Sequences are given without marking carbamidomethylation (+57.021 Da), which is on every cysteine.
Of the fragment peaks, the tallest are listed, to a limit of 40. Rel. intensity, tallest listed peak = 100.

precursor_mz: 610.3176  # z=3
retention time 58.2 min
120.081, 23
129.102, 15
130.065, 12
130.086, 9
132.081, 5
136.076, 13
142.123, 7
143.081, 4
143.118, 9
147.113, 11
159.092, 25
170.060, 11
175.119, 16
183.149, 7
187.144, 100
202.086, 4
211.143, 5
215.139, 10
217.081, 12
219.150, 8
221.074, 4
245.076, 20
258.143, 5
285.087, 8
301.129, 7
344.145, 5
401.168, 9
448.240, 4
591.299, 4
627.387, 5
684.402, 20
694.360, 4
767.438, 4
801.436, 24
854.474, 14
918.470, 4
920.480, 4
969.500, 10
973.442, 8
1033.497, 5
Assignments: y1+ 147.113, y4+ 448.240, y5+ 591.299, y7+ 801.436, b2+ 215.139, y1-H2O+ 129.102, y1-NH3+ 130.086, y2-H2O+ 258.143, y8-H2O+ 920.480, a2+ 187.144, int. DEV 344.145, int. DEVG 401.168, imm Y 136.076
Best hit: TIDEVGIYHPIE[Methyl]TAEK
Reliability: toss-up, 40%
Neutral mass: 1827.931 Da

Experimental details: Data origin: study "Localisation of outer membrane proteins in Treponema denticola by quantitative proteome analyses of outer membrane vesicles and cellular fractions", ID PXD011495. The sample under study is from Treponema denticola ATCC 35405. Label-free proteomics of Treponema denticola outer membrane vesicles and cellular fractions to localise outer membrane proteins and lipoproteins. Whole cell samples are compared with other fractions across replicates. Sample details: strain: ATCC 35405. The digesting enzyme was trypsin. MS instrument: Q Exactive.